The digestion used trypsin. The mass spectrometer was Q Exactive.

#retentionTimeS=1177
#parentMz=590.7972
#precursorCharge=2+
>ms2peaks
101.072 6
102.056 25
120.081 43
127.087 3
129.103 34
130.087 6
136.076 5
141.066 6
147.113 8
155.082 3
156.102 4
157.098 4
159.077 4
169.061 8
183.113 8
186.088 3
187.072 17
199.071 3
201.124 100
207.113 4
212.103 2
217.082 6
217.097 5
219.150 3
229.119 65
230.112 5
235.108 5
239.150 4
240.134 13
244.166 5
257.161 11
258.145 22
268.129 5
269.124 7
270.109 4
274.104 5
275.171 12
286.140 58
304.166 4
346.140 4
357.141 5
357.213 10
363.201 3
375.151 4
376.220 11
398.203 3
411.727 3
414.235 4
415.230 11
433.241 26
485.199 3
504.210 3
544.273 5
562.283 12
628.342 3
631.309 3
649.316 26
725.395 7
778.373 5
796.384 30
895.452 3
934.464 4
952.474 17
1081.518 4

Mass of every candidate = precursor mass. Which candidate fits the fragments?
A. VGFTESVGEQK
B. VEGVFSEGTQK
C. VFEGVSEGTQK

Choice B (VEGVFSEGTQK).

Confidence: almost certain
Peak identities:
- 101.07: Imm-Q
- 102.06: Imm-E
- 120.08: Imm-F
- 129.10: y1-H2O
- 130.09: y1-NH3
- 141.07: internal GT-H2O
- 147.11: y1
- 157.10: internal GV
- 159.08: internal GT
- 169.06: internal EG-H2O
- 187.07: internal EG
- 199.07: internal SE-H2O
- 201.12: a2
- 207.11: internal FS-CO
- 212.10: internal TQ-H2O
- 217.08: internal SE
- 217.10: internal FS-H2O
- 229.12: b2
- 230.11: internal TQ
- 235.11: internal FS
- 257.16: y2-H2O
- 258.15: a3
- 268.13: b3-H2O
- 274.10: internal SEG
- 275.17: y2
- 286.14: b3
- 304.17: internal GVF
- 375.15: internal SEGT
- 376.22: y3
- 415.23: y4-H2O
- 433.24: y4
- 544.27: y5-H2O
- 562.28: y5
- 631.31: y6-H2O
- 649.32: y6
- 778.37: y7-H2O
- 796.38: y7
- 895.45: y8
- 934.46: y9-H2O
- 952.47: y9
- 1081.52: y10